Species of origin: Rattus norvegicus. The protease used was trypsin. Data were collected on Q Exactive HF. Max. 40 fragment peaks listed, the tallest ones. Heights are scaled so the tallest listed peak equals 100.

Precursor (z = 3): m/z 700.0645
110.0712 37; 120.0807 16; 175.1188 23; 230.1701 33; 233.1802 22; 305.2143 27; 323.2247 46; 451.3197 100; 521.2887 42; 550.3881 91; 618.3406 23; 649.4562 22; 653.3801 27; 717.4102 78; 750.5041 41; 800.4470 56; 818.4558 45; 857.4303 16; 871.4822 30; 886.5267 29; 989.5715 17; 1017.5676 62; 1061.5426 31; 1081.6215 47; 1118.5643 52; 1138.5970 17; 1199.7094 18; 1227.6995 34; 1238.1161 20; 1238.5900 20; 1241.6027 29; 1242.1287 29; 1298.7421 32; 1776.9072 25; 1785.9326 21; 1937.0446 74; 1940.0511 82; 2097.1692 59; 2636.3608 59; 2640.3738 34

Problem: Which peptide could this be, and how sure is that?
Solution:
1. (tmtpro)-TDPVTNEGMVTVVK(tmtpro), probability 0.99

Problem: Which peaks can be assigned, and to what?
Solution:
  451.3197 y1
  550.3881 y2
  649.4562 y3
  750.5041 y4
  521.2887 b2
  618.3406 b3
  717.4102 b4
  818.4558 b5
  1061.5426 b7
  1118.5643 b8
  800.4470 b5-H2O
  305.2143 cleaved tag

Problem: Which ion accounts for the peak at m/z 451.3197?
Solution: At m/z 451.3197 the ion is y1, which denotes the last residue (K), charge 1+.

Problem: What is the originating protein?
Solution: Cadherin-4 (Cdh4, Q63149), residues 269 to 282.

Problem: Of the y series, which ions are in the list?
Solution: y1, y2, y3 and y4.

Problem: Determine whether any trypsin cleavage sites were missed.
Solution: No missed sites.